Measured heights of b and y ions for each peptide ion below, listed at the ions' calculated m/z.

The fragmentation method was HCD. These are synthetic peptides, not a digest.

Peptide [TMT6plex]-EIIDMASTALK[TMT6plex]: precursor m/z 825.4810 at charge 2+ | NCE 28
359.213 61 b1
376.276 59 y1
472.297 57 b2
489.360 26 y2
560.397 22 y3
585.381 39 b3
661.445 18 y4
700.408 100 b4
748.477 34 y5
819.514 31 y6
831.448 26 b5
902.485 22 b6
950.554 54 y7
989.518 9 b7
1065.581 23 y8
1090.565 3 b8
1161.602 9 b9
1178.665 18 y9
1274.686 9 b10
1291.749 11 y10

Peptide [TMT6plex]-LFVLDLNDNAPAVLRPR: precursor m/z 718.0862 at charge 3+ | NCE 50
175.119 19 y1
271.182 2 y4(2+)
272.172 25 y2
320.716 1 y5(2+)
343.254 75 b1
356.235 1 y6(2+)
404.761 9 y7(2+)
428.273 2 y3
490.323 100 b2
541.357 3 y4
589.391 71 b3
640.425 2 y5
702.475 16 b4
711.462 4 y6
808.515 7 y7
817.502 67 b5
879.552 1 y8
930.586 3 b6
993.595 1 y9
1159.656 1 b8

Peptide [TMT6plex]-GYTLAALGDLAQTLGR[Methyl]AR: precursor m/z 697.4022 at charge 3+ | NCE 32
175.119 21 y1
237.151 2 y4(2+)
246.156 5 y2
287.192 4 b1
344.217 4 y6(2+)
408.246 4 y7(2+)
443.764 5 y8(2+)
450.255 6 b2
473.294 3 y4
500.307 100 y9(2+)
551.303 8 b3
557.820 5 y10(2+)
586.378 2 y5
642.873 4 y12(2+)
664.387 14 b4
678.391 5 y13(2+)
687.426 6 y6
713.910 8 y14(2+)
735.424 22 b5
770.452 9 y15(2+)
806.461 37 b6
815.485 3 y7
820.976 8 y16(2+)
886.522 2 y8
902.507 5 y17(2+)
919.545 7 b7
923.025 7 b16(2+)
958.544 15 b17(2+)
999.606 2 y9
1091.593 35 b9
1204.677 2 b10
1275.715 3 b11

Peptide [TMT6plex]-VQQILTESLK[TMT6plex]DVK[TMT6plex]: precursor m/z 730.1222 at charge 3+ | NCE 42
329.239 79 b1
376.276 85 y1
457.297 56 b2
474.318 29 y4(2+)
475.344 100 y2
530.860 8 y5(2+)
574.376 23 y6(2+)
585.356 92 b3
590.371 35 y3
638.897 11 y7(2+)
689.421 14 y8(2+)
698.440 63 b4
745.963 27 y9(2+)
799.998 8 b10(2+)
802.505 16 y10(2+)
811.524 29 b5
857.511 47 b11(2+)
866.535 12 y11(2+)
907.045 8 b12(2+)
912.572 18 b6
930.564 13 y12(2+)
947.629 14 y4
1041.614 17 b7
1060.713 5 y5
1128.646 14 b8
1147.745 14 y6
1241.730 4 b9
1276.788 10 y7
1377.835 16 y8
1490.919 16 y9
1604.004 4 y10

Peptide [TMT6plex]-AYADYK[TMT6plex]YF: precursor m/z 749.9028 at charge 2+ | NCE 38
301.207 54 b1
464.271 30 b2
535.308 17 b3
585.832 33 b6(2+)
650.335 100 b4
667.363 14 b7(2+)
686.407 23 y3
813.398 14 b5
849.471 44 y4
964.498 10 y5
1035.535 13 y6
1198.598 10 y7

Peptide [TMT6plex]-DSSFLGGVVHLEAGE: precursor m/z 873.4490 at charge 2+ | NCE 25
276.119 2 y3
345.197 5 b1
405.162 1 y4
518.246 6 y5
519.261 2 b3
614.322 2 y12(2+)
614.830 60 b10(2+)
655.305 26 y6
666.330 2 b4
671.372 55 b11(2+)
735.893 100 b12(2+)
754.373 8 y7
771.412 87 b13(2+)
779.414 5 b5
799.922 36 b14(2+)
836.435 2 b6
893.457 3 b7
910.463 1 y9
967.484 4 y10
992.525 14 b8
1091.593 23 b9
1228.652 5 b10

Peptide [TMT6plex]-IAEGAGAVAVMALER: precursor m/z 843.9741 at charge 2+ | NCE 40
175.119 100 y1
304.162 10 y2
343.254 90 b1
414.291 50 b2
417.246 10 y3
488.283 15 y4
543.334 37 b3
600.355 23 b4
619.323 12 y5
637.332 2 y13(2+)
671.393 15 b5
718.392 6 y6
728.414 31 b6
789.429 10 y7
799.451 63 b7
888.497 7 y8
898.520 23 b8
959.534 4 y9
969.557 31 b9
1016.556 12 y10
1068.625 11 b10
1087.593 6 y11
1144.614 30 y12
1199.666 3 b11
1270.703 2 b12
1273.657 12 y13
1344.694 27 y14
1512.829 3 b14

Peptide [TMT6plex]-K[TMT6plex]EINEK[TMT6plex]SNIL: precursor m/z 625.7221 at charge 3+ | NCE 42
132.102 13 y1
245.186 8 y2
294.218 15 b1(2+)
358.739 100 b2(2+)
415.281 19 b3(2+)
466.784 8 y6(2+)
472.302 26 b4(2+)
536.824 47 b5(2+)
587.428 9 b1
715.453 9 b6(2+)
716.471 11 b2
758.969 3 b7(2+)
803.519 10 y5
815.990 14 b8(2+)
829.555 4 b3
932.561 5 y6
943.598 5 b4
1046.604 9 y7
1072.640 8 b5
1159.688 3 y8
1288.731 3 y9

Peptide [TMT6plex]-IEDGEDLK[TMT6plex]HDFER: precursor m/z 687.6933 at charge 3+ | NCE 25
175.119 20 y1
451.230 40 y3
587.324 100 b3
644.846 13 y8(2+)
679.882 13 b8(2+)
737.878 53 y10(2+)
795.391 7 y11(2+)
805.925 67 b10(2+)
859.913 13 y12(2+)
888.415 27 b6
943.980 33 b12(2+)

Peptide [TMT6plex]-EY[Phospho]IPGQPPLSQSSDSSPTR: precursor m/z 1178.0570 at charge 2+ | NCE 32
175.119 6 y1
359.213 19 b1
373.219 11 y3
460.251 5 y4
547.283 52 y5
602.242 41 b2
662.310 4 y6
679.831 5 y13(2+)
715.327 98 b3
749.342 4 y7
812.379 8 b4
820.897 5 y16(2+)
836.374 9 y8
869.401 11 b5
964.433 5 y9
997.459 100 b6
1051.465 10 y10
1094.512 5 b7
1164.549 2 y11
1261.602 8 y12
1304.649 4 b9
1358.655 88 y13
1486.713 3 y14
1543.735 4 y15
1640.787 51 y16
1753.871 4 y17
1808.831 4 b14
1996.901 1 y18

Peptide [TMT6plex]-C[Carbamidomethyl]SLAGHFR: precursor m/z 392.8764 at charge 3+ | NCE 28
175.119 37 y1
230.127 43 y3(2+)
258.638 21 y4(2+)
294.156 19 y5(2+)
322.187 64 y2
459.246 51 y3
477.233 58 b2
516.268 100 y4
587.305 48 y5
590.317 28 b3
661.354 6 b4
718.376 17 b5

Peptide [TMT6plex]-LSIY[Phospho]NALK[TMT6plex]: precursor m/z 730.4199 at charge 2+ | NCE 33
343.254 100 b1
376.276 81 y1
430.286 46 b2
489.360 25 y2
543.370 23 b3
559.296 3 y7(2+)
560.397 22 y3
674.440 17 y4
786.400 9 b4
900.443 13 b5
917.469 24 y5
971.480 18 b6
1030.554 20 y6
1084.564 25 b7
1117.586 58 y7